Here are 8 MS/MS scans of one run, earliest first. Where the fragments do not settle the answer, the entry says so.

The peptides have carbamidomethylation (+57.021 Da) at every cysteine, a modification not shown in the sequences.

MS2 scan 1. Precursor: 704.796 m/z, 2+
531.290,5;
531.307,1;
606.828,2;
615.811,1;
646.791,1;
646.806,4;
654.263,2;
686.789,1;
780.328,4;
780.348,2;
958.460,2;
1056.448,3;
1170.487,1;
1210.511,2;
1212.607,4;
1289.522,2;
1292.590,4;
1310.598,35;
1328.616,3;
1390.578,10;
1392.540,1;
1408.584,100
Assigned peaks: 531.290 [y(5)], 1056.448 [y(10)], 1170.487 [y(11)], 1289.522 [b(12)], 958.460 [y(10)-H3PO4], 780.328 [b(8)-H3PO4], 1408.584 [precursor]
ID: HTNPSSSS(ph)PGTRT (0.50) or HTNPSS(ph)SSPGTRT (0.15) or HTNPSSS(ph)SPGTRT (0.15) or HTNPS(ph)SSSPGTRT (0.10)
The fragments leave the site open.
Taxon: Homo sapiens

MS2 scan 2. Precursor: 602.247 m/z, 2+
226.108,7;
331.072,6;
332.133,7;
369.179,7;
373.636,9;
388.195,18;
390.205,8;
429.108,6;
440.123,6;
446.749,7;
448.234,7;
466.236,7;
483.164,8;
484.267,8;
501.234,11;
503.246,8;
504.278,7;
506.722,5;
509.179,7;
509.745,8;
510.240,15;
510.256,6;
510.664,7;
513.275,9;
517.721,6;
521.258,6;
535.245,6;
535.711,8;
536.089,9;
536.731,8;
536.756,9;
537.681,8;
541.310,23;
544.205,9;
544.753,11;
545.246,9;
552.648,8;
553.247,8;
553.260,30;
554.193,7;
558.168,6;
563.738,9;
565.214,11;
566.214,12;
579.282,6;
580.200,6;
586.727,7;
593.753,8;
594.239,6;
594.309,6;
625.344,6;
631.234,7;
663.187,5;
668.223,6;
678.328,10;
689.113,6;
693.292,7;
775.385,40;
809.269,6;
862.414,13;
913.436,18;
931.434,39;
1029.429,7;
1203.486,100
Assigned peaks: 448.234 [y(4)], 678.328 [y(6)], 775.385 [y(7)], 388.195 [y(7) 2+], 862.414 [y(8)], 1029.429 [y(9)], 429.108 [b(4)], 931.434 [y(9)-H3PO4], 509.745 [y(10)-H3PO4 2+], 809.269 [b(8)-H2O], 553.260 [precursor-H3PO4 2+]
ID: SSS(ph)SPTEATEK (0.45) or S(ph)SSSPTEATEK (0.25) or SS(ph)SSPTEATEK (0.25)
The fragments leave the site open.
Taxon: Homo sapiens

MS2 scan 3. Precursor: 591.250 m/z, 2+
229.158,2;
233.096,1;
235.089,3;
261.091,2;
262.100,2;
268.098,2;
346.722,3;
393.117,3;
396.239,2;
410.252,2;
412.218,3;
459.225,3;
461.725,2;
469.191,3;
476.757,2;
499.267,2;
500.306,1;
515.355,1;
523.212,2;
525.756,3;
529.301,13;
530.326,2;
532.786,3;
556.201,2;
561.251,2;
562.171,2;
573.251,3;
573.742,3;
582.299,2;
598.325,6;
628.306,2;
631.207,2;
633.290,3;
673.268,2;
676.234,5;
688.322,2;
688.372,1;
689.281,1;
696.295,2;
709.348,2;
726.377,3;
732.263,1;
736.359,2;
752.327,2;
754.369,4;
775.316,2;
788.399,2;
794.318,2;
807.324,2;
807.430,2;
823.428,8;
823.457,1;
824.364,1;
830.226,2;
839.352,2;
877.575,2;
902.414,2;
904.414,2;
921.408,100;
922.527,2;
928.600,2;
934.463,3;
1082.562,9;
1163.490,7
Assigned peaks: 529.301 [y(5)], 696.295 [y(6)], 824.364 [y(7)], 921.408 [y(8)], 261.091 [b(2)], 229.158 [y(2)-NH3], 598.325 [y(6)-H3PO4], 726.377 [y(7)-H3PO4], 807.324 [y(7)-NH3], 823.428 [y(8)-H3PO4], 412.218 [y(8)-H3PO4 2+], 233.096 [a(2)], 393.117 [PQS(ph) internal], 676.234 [PQS(ph)PGE internal]
ID: MEPQS(ph)PGEVK (0.90)
Chemical formula: C46H77N12O20PS | Taxon: Homo sapiens | Residues the ladder does not order: M1-E2, P6-K10

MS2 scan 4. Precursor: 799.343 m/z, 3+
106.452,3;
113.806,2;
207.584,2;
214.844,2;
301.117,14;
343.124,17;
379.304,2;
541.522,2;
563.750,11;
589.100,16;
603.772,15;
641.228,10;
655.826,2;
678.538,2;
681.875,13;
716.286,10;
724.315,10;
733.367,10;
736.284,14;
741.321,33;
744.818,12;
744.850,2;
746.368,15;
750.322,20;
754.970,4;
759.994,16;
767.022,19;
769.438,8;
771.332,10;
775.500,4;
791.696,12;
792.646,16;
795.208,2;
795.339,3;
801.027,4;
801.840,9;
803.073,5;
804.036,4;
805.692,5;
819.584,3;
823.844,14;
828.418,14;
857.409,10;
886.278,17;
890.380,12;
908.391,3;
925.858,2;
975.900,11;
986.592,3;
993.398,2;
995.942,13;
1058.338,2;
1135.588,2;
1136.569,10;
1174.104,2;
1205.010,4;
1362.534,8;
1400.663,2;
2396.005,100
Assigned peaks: 744.818 [y(13) 2+], 795.339 [y(14) 2+], 823.844 [y(15) 2+], 995.942 [y(19) 2+], 741.321 [y(22) 3+], 750.322 [b(9)], 908.391 [b(11)], 301.117 [b(4)-H2O], 890.380 [b(11)-H2O], 2396.005 [precursor]
ID: SSGSSSSGLGTVSNS(ph)PASQRT(ph)PGK (0.25) or SSGSSSSGLGTVSNS(ph)PAS(ph)QRTPGK (0.10) or SSGSSSSGLGTVS(ph)NS(ph)PASQRTPGK (0.05) or SSGSSSSGLGTVSNSPAS(ph)QRT(ph)PGK (0.05)
The fragments leave the site open.

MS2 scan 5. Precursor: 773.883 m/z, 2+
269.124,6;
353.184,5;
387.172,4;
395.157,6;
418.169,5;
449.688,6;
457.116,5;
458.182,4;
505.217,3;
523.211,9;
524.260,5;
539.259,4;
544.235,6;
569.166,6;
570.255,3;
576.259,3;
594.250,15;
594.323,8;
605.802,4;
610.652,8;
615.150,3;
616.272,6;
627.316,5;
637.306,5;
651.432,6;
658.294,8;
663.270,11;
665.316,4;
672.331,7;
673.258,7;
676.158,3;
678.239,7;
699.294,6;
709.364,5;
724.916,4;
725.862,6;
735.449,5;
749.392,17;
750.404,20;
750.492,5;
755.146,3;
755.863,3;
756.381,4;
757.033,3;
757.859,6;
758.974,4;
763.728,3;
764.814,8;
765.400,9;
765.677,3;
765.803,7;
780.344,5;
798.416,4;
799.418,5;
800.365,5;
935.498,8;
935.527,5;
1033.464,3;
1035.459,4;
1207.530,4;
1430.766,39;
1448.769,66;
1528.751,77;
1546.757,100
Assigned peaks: 539.259 [y(4)], 749.392 [y(6)], 935.498 [y(8)], 709.364 [y(13) 2+], 699.294 [b(7)], 750.492 [y(7)-H3PO4], 395.157 [b(4)-H2O], 523.211 [b(5)-H2O], 594.250 [b(6)-H2O], 1546.757 [precursor]
ID: EPGEQASVPLS(ph)PKK (0.90)
Chemical formula: C64H108N17O25P | Taxon: Homo sapiens | Residues the ladder does not order: P2-A6, P9-L10, S11-K14

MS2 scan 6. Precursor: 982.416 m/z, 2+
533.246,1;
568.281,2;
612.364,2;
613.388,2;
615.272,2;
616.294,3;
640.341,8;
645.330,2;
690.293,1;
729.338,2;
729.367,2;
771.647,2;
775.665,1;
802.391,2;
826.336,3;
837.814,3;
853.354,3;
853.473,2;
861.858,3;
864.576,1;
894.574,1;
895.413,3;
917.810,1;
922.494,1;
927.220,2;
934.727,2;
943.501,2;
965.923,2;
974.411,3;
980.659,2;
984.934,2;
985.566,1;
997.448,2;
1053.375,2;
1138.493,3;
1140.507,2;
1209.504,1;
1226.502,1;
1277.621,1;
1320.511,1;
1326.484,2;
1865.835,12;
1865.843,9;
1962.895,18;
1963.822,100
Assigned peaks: 640.341 [y(6)], 1138.493 [y(10)], 826.336 [b(7)], 1226.502 [b(11)-H3PO4], 1963.822 [precursor]
ID: LESS(ph)DLTPPHS(ph)PPPSSR (0.25) or LES(ph)SDLTPPHS(ph)PPPSSR (0.20) or LESSDLT(ph)PPHS(ph)PPPSSR (0.10)
The fragments leave the site open.

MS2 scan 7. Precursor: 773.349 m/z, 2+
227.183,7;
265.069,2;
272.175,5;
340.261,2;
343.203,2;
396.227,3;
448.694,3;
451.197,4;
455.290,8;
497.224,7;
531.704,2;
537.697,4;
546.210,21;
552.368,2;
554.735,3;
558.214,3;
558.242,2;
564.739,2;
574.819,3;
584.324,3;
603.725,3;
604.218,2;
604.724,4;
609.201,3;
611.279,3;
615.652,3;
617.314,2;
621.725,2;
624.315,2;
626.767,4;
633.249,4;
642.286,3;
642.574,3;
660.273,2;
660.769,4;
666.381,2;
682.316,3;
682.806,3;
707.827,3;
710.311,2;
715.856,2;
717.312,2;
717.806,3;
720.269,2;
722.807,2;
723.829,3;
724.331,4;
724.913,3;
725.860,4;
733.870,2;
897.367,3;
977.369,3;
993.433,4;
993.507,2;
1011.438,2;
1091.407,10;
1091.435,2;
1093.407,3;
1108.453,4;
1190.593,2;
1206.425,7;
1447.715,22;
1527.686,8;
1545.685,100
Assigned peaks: 272.175 [y(2)], 633.249 [y(5)], 720.269 [y(6)], 1091.407 [y(9)], 546.210 [y(9) 2+], 1206.425 [y(10)], 603.725 [y(10) 2+], 660.273 [y(11) 2+], 340.261 [b(3)], 455.290 [b(4)], 666.381 [b(6)], 558.214 [y(4)-H2O], 448.694 [y(8)-H3PO4 2+], 993.433 [y(9)-H3PO4], 497.224 [y(9)-H3PO4 2+], 537.697 [y(9)-NH3 2+], 1108.453 [y(10)-H3PO4], 554.735 [y(10)-H3PO4 2+], 611.279 [y(11)-H3PO4 2+], 1545.685 [precursor]
ID: LLIDPNCSGHS(ph)PR (0.98)
Chemical formula: C61H101N20O23PS | Taxon: Homo sapiens | Residues the ladder does not order: P5-N6, G9-S11, P12-R13

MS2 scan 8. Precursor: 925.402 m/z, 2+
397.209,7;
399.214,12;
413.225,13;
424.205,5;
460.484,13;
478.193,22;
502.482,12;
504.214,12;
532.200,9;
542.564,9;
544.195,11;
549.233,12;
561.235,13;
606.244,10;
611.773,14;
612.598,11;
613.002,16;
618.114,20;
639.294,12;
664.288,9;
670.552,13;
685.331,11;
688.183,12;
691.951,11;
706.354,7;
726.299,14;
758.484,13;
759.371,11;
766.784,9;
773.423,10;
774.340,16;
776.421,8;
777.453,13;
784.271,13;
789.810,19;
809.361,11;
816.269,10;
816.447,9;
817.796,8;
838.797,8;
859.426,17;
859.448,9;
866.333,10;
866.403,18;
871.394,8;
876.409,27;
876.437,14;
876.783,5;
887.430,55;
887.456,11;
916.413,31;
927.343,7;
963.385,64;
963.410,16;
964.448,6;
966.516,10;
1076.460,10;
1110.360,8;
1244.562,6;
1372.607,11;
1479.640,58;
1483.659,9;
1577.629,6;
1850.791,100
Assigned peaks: 397.209 [y(3)], 866.333 [y(7)], 963.385 [y(8)], 1076.460 [y(9)], 1244.562 [y(11)], 1372.607 [y(13)], 478.193 [b(4)], 549.233 [b(5)], 606.244 [b(6)], 774.340 [b(8)], 887.430 [b(9)], 1483.659 [y(14)-NH3], 759.371 [y(15)-H3PO4 2+], 532.200 [b(5)-NH3], 859.426 [a(9)], 876.409 [precursor-H3PO4 2+], 916.413 [precursor-H2O 2+]
ID: FSDQAGPAIPTSNS(ph)YSK (0.35) or FSDQAGPAIPTS(ph)NSYSK (0.25) or FSDQAGPAIPT(ph)SNSYSK (0.25) or FSDQAGPAIPTSNSY(ph)SK (0.10)
The fragments leave the site open.
Taxon: Homo sapiens

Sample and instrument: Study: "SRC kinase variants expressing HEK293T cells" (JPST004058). The sample was prepared from Homo sapiens. The sample: strain: HEK293T; material: cell lysate; extract: TiO2 phosphopeptide enrichment; genotype: GFP only (control). For digestion, trypsin was used.